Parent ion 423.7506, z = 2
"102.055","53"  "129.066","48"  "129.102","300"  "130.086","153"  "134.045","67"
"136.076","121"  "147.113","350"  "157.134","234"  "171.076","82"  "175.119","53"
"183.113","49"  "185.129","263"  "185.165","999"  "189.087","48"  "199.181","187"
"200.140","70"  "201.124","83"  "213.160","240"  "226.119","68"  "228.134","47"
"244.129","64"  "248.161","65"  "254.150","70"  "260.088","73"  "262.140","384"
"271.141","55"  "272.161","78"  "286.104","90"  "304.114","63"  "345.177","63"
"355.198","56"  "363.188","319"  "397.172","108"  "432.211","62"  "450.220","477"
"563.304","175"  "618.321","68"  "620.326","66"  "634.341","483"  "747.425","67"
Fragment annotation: 147.113 [y1] | 262.140 [y2] | 363.188 [y3] | 450.220 [y4] | 563.304 [y5] | 634.341 [y6] | 747.425 [y7] | 213.160 [b2] | 129.102 [y1-H2O] | 130.086 [y1-NH3] | 244.129 [y2-H2O] | 345.177 [y3-H2O] | 432.211 [y4-H2O] | 185.165 [a2] | 157.134 [internal IA-CO] | 171.076 [internal ST-H2O] | 183.113 [internal LS-H2O] | 185.129 [internal IA] | 189.087 [internal ST] | 201.124 [internal LS] | 254.150 [internal ALS-H2O] | 272.161 [internal ALS] | 286.104 [internal STD-H2O] | 304.114 [internal STD]
Proposed peptide: VIALSTDK
Estimated probability: 99%
Precursor error: +1.0 ppm; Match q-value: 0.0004; From protein: UDP-N-acetylglucosamine 4,6-dehydratase (pseB, D5RFG3); Species: Fusobacterium nucleatum; Measured neutral mass: 845.487 Da

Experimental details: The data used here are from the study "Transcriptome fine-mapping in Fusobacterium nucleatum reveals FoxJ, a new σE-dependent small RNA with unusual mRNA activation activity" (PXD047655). Sample origin: Fusobacterium nucleatum subsp. nucleatum ATCC 23726. Conditions of this sample: strain: ATCC 23726; material: cells; genome: NZ_CP028109.1. Digestion was done with trypsin. For these measurements the instrument was Orbitrap Fusion and fragmentation was done by HCD.